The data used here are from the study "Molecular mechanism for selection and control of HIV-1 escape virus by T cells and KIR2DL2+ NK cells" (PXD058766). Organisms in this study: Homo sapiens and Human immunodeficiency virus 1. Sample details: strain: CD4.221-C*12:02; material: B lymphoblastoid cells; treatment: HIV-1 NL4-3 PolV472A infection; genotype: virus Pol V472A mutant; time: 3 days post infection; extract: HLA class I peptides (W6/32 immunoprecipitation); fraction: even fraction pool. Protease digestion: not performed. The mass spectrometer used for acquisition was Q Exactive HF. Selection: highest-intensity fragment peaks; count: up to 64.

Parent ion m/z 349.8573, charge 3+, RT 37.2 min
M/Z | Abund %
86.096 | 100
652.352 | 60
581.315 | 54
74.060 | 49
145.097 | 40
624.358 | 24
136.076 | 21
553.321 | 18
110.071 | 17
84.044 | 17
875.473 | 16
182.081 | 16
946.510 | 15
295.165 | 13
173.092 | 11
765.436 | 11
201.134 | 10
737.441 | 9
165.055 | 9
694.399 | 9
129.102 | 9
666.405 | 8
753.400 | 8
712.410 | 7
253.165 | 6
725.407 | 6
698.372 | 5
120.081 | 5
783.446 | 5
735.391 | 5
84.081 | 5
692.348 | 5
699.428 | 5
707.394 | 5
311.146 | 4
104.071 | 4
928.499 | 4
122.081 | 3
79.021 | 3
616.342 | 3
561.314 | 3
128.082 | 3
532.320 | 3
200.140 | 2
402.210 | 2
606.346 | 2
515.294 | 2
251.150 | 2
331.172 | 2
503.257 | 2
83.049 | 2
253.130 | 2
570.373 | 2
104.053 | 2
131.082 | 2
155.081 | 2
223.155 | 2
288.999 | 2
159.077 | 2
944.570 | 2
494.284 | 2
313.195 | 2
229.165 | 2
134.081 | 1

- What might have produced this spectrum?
    TASSRIHIY | 99%

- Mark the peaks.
  86.096 is immonium L/I; 74.060 is a1; 145.097 is a2; 136.076 is immonium Y; 110.071 is immonium H; 875.473 is y7; 182.081 is y1; 946.510 is y8; 295.165 is y2; 173.092 is b2; 753.400 is b7; 725.407 is a7; 735.391 is b7-H2O; 928.499 is y8-H2O; 616.342 is b6; 402.210 is internal-ASSR; 251.150 is internal-IH; 331.172 is internal-SSR; 503.257 is b5; 131.082 is internal-AS-CO; 155.081 is b2-H2O; 223.155 is internal-IH-CO; 159.077 is internal-AS; 494.284 is internal-SRIH

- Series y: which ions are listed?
  y1, y2, y7 and y8.

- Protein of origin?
  U3 small nucleolar RNA-associated protein 15 homolog (UTP15, Q8TED0, Homo sapiens), residues 57 to 65.